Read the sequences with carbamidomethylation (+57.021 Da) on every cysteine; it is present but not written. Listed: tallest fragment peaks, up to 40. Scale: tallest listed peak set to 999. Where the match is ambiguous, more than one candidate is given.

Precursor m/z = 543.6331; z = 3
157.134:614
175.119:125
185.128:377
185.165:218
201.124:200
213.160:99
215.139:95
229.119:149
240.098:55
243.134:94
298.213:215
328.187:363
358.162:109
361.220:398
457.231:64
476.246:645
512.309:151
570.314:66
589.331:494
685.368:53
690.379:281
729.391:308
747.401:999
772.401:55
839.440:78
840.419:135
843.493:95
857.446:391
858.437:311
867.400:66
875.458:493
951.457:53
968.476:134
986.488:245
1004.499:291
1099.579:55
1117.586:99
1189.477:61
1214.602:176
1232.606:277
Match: AILVDLEQGTLDSVR (very high, 99%)
PTMs: none
Chemical formula: C70H121N19O25
Calculated monoisotopic mass: 1627.8781 Da
Matched intensity: 91%
Bond coverage: 12 of 14
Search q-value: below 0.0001
Order not shown by the fragments: A1-I2, S13-V14
Fragment matches:
* 747.401 = y7
* 476.246 = y4
* 157.134 = a2
* 589.331 = y5
* 875.458 = y8
* 361.220 = y3
* 857.446 = y8-18
* 185.128 = b2
* 328.187 = internal LVD
* 858.437 = y8-17
* 729.391 = y7-18
* 1004.499 = y9
* 690.379 = y6
* 1232.606 = y11
* 986.488 = y9-18
* 185.165 = internal LV-28
* 298.213 = b3
* 201.124 = internal DL-28
* 1214.602 = y11-18
* 512.309 = b5
* 229.119 = internal DL
* 175.119 = y1
* 358.162 = internal DLE
* 1117.586 = y10
* 213.160 = internal LV
* 215.139 = internal TL
* 243.134 = internal LE
* 457.231 = internal VDLE
* 1099.579 = y10-18

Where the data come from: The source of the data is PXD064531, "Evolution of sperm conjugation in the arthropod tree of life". Cleavage enzyme: trypsin. The instrument in this experiment was Orbitrap Fusion Lumos.